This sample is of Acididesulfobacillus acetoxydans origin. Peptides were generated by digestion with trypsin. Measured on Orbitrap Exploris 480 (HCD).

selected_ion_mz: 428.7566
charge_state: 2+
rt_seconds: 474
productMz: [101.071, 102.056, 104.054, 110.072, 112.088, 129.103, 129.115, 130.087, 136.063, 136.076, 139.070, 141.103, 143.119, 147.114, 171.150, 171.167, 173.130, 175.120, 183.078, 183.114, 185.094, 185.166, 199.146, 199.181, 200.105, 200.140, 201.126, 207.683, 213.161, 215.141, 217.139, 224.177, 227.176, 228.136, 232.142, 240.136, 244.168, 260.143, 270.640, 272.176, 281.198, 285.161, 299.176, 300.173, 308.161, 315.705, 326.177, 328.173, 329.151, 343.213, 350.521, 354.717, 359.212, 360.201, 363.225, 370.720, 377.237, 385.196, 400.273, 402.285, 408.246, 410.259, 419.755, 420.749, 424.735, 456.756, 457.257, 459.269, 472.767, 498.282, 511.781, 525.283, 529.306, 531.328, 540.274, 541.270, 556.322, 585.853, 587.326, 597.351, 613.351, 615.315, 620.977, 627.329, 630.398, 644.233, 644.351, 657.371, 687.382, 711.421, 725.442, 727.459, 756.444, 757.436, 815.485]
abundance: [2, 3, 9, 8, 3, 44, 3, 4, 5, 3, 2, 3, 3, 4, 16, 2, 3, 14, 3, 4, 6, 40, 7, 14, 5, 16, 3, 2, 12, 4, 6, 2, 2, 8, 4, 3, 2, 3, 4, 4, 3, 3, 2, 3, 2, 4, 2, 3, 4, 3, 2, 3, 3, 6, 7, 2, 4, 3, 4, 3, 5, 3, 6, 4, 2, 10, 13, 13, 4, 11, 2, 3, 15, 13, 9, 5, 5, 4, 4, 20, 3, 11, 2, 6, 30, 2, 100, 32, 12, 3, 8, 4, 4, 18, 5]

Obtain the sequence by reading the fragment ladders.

The neutral mass is 855.499 Da for the 2+ precursor at m/z 428.7566.

For the y series, read from the C-terminus and start from water plus a proton (19.018):
y1 175.120: +156.102 = R
y2 232.142: +57.022 = G
y3 360.201: +128.059 = Q
y4 459.269: +99.068 = V
y5 587.326: +128.057 = Q
y6 644.351: +57.025 = G
y7 757.436: +113.085 = L/I
Step from the final y ion to the whole peptide (MH+): 99.07 = V

Peptide match VLGQVQGR; calc. mass 855.493 Da. The steps do not tell L from I, so the letters chosen there are not shown by the ladders.

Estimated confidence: confident, 99%
Matched peaks:
imm Q 101.071
imm R-NH3 112.088
imm R 129.115
y1 175.120
a2 185.166
b2 213.161
y2 232.142
y3 360.201
parent-H2O^2 419.755
y4 459.269
y5 587.326
y6-NH3 627.329
y6 644.351
y7 757.436
Likely interfering peptide: VVTVNPAR, charge 2, m/z 428.26; its peaks: b2 199.146, y3 343.213, y4 457.257, y5 556.322, y6 657.371, y7 756.444